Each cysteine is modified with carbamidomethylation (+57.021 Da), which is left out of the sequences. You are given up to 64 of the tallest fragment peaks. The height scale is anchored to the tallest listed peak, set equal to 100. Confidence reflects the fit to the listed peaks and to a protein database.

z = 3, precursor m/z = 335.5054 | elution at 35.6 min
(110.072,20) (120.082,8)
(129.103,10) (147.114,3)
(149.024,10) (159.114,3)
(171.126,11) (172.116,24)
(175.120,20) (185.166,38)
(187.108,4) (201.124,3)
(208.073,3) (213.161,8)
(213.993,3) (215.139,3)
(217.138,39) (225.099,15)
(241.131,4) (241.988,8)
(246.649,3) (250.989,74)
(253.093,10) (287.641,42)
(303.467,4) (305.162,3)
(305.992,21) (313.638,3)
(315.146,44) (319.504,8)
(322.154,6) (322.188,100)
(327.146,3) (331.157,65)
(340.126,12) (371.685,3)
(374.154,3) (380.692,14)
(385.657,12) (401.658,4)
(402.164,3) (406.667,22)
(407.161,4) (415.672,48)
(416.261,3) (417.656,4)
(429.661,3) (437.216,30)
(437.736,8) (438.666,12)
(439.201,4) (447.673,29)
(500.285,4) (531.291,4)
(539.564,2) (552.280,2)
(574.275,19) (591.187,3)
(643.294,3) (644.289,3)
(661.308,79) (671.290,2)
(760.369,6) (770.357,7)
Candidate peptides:
  MLVSHDFR | 99%
PTMs: none | Elemental formula: C44H69N13O12S | Intensity explained: 56% | Cleavages seen: 6 of 7 | Species: Homo sapiens | Observed mass: 1003.494 Da | Stretches of unproven order: M1-L2
Ions assigned:
110.072 imm. H
120.082 imm. F
159.114 int(VS-CO)
175.120 y1
185.166 int(LV-CO)
187.108 int(VS)
213.161 int(LV)
217.138 a2
225.099 int(SH)
253.093 int(HD)
287.641 y4^2
305.162 y2-NH3
322.154 y5-H2O^2
322.188 y2
331.157 y5^2
340.126 int(SHD)
371.685 y6-H2O^2
380.692 y6^2
437.216 y3
574.275 y4
643.294 y5-H2O
661.308 y5
760.369 y6

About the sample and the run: The sample was taken from Homo sapiens. For these spectra the fragmentation method was HCD.